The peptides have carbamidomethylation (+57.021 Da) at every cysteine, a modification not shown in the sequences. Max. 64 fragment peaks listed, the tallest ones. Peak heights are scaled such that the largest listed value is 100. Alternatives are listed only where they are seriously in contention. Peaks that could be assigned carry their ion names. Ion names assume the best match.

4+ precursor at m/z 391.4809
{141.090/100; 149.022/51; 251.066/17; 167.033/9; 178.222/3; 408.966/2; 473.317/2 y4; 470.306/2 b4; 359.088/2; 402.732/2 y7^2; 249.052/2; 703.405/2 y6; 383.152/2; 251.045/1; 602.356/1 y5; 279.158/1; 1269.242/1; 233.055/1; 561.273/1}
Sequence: IRSLFAATTEAKVR [high, 90%]
PTMs: none
Formula: C69H119N21O20
Matched intensity: 4%
Protein: UvrABC system protein A (uvrA, A0QYW4)

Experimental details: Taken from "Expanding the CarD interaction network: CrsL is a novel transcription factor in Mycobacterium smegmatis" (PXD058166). The sample was sourced from Mycolicibacterium smegmatis. Sample details: material: cells; genotype: wild type (untagged); time: exponential phase (6 h); medium: Middlebrook 7H9 with 0.2% glycerol and 0.05% Tween 80; extract: anti-FLAG immunoprecipitation eluate. Digestion was done with trypsin. Fragmentation by HCD; spectra measured on Orbitrap Fusion Lumos.